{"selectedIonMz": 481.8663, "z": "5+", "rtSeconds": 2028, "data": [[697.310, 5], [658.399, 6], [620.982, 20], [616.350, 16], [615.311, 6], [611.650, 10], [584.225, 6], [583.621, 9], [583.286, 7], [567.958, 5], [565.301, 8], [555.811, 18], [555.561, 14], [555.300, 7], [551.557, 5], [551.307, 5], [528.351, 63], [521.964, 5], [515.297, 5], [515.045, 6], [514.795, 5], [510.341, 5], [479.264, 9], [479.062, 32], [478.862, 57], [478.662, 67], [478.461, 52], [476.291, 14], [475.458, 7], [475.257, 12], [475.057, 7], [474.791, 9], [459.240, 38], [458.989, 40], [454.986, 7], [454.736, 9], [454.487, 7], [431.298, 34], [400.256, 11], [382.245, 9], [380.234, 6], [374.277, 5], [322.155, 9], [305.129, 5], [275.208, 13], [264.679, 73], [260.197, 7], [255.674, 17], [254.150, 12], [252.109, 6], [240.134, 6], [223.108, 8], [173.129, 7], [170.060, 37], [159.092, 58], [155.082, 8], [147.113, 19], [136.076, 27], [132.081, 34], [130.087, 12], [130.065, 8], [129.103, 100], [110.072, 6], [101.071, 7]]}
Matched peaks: [(147.113, "y1 +K"), (275.208, "y2 +K"), (374.277, "y3 +V"), (431.298, "y4 +G"), (528.351, "y5 +P"), (264.679, "y5 2+"), (400.256, "y8 2+ +ASL"), (521.964, "y14 3+"), (129.103, "y1-H2O"), (130.087, "y1-NH3"), (584.225, "b4-NH3"), (697.310, "b5-NH3"), (322.155, "a2"), (478.461, "precursor-NH3 5+"), (254.150, "internal PGV"), (382.245, "internal PGVK"), (110.072, "imm H"), (136.076, "imm Y"), (159.092, "imm W"), (478.662, "precursor-NH3 5+ iso1"), (478.862, "precursor-NH3 5+ iso2"), (479.062, "precursor-NH3 5+ iso3")]
Assignment: WYNHIKSYEKEKASLPGVKK (fairly confident, 90%)
Mods: none
Elemental formula: C112H173N29O30
Source protein: Elongation factor 1-beta (EEF1B2, P24534)

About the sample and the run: Biological source: Homo sapiens. Recorded for this sample: strain: K562; material: cytoplasmic fraction; extract: total protein; method: nanoLC-MS/MS Q Exactive Plus, data-dependent; fraction: unfractionated. For digestion, trypsin was used. How were the ions fragmented? By HCD.